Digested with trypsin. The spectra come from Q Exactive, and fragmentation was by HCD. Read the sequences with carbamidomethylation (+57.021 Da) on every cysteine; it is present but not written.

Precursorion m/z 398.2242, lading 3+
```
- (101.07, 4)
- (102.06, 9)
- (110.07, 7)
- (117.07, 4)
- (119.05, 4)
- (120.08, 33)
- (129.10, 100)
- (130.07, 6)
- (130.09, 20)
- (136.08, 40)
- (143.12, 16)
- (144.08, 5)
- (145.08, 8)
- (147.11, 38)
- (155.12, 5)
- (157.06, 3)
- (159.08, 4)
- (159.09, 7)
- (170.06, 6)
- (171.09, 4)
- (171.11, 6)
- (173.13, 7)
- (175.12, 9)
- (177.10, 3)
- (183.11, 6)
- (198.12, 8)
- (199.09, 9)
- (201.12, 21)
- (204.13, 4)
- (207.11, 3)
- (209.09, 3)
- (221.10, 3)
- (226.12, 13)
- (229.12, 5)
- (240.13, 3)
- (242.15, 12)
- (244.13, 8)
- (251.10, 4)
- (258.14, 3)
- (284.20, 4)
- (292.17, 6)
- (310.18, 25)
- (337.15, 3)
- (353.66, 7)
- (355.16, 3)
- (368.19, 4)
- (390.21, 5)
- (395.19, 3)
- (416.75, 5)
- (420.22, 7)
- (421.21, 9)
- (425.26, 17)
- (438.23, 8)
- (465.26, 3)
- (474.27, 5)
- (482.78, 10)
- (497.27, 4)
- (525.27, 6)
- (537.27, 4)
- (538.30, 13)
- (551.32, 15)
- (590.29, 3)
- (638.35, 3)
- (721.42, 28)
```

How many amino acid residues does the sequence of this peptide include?
Number of residues: 10.

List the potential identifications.
VEDKGLLQYK - high, 99%

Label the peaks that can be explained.
129.10	y1-H2O
136.08	imm Y
147.11	y1
721.42	y6
310.18	y2
201.12	a2
130.09	y1-NH3
425.26	y7++
551.32	y4
538.30	y9-H2O++
482.78	y8++
421.21	y3-NH3
102.06	imm E
438.23	y3
420.22	y3-H2O
292.17	y2-H2O
474.27	y8-NH3++
416.75	y7-NH3++
229.12	b2
284.20	int. GLL
101.07	imm Q

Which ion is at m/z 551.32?
At m/z 551.32 the ion is y4, which denotes the last 4 residues (LQYK), charge 1+.

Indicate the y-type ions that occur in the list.
y1, y2, y3, y4, y6, y7 and y8.

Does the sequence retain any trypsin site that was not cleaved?
1; cleavage was missed after K4.

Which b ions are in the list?
b2.